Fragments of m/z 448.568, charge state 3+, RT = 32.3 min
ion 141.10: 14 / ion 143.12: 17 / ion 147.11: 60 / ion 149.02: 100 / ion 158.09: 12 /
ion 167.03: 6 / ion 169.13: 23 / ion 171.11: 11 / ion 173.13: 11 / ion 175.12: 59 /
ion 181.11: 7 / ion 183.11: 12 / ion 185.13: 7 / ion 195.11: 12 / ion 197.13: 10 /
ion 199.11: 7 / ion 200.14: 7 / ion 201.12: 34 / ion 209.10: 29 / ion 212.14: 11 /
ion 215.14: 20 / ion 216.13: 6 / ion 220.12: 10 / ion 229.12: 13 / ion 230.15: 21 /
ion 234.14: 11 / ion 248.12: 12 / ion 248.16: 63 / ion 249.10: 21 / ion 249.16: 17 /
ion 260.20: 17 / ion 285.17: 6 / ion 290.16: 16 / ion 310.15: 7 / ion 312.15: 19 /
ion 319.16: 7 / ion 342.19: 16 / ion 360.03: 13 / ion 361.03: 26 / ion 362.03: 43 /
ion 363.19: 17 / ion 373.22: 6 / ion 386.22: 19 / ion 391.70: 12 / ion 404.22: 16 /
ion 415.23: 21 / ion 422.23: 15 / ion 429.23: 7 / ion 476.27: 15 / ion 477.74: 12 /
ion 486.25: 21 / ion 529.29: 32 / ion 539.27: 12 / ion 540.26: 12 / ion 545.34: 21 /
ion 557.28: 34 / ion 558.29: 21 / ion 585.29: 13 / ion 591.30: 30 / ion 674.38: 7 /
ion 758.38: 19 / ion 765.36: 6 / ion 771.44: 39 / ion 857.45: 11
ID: GQRQSPVDIDTK [very high, 99%]
Modifications: none | Formula: C55H94N18O21 | Monoisotopic mass: 1342.6841 Da | Matched intensity: 27% | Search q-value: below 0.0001 | Protein match: Carbonic anhydrase (CA2, F6YS25) | Taxon: Equus caballus | Order taken from the database: G1-R3, Q4-S5, P6-V7
Marked peaks: 147.11 -> y(1), 158.09 -> a(2), 230.15 -> y(2)-H2O, 248.16 -> y(2), 312.15 -> int. PVD, 319.16 -> b(6)-NH3 2+, 342.19 -> b(3), 363.19 -> y(3), 476.27 -> y(4), 529.29 -> a(5), 539.27 -> b(5)-H2O, 557.28 -> b(5), 591.30 -> y(5)

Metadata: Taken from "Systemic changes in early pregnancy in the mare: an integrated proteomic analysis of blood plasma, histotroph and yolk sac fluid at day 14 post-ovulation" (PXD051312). The sample was sourced from Equus caballus. The sample was digested using trypsin. Peptides were fragmented with HCD.